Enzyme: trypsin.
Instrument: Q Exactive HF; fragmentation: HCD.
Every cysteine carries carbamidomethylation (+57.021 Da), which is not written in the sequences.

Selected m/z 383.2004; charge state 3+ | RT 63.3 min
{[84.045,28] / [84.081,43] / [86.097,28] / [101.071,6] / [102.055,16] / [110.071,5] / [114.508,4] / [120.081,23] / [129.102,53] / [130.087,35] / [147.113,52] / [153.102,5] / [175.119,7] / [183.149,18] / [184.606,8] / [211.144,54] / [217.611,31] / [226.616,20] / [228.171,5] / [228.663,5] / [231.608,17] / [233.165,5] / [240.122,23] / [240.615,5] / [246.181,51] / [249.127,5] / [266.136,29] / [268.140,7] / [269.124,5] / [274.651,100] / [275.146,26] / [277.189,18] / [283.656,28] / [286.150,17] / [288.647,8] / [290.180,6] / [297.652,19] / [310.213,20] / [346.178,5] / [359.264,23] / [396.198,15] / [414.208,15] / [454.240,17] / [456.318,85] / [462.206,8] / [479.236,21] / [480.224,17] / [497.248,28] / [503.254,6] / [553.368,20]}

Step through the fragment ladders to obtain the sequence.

From precursor m/z 383.2004 and charge 3+, the neutral mass comes to 1146.579 Da.

The y ions, taken from the C-terminus, build up from water plus a proton (19.018):
y1 147.113: +128.095 = K
y2 246.181: +99.068 = V
y3 359.264: +113.083 = L/I
y4 456.318: +97.054 = P
y5 553.368: +97.050 = P
Subtract the last y ion from the whole peptide (MH+): 594.22 = unidentified residues

b series, N-terminal residue first, counted from a proton (1.007):
b2 286.150: +285.143 = tentatively E + R, or V + W, order unknown
b3 414.208: +128.058 = Q

b 414.208 plus y 553.368 differs from the neutral mass plus two protons by 181.02 = T(+79.97)

Putting the steps together: [gap 285.143]QT(ph)PPLVK. This is not a full sequence. Mass does not tell L from I, so L stands for either.

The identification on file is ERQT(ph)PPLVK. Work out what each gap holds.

The gap of 285.143 is ER, calculated 285.144.
Peptide mass: 1146.580 Da (calculated).

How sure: 99%
Explained peaks:
ion	m/z
y1+	147.113
y2+	246.181
y3+	359.264
y4+	456.318
y4++	228.663
y5+	553.368
y5++	277.189
b2+	286.150
b3+	414.208
y1-H2O+	129.102
y1-NH3+	130.087
y2-H2O+	228.171
b2-H2O+	268.140
b2-NH3+	269.124
b3-H2O+	396.198
b4-H3PO4+	497.248
b4-H3PO4++	249.127
b5-H3PO4++	297.652
b6-H3PO4++	346.178
a1+	102.055
PL-CO internal	183.149
PL internal	211.144
PLV internal	310.213
Imm-E-H2O	84.045
Imm-K-NH3	84.081
Imm-L/I	86.097
Imm-Q	101.071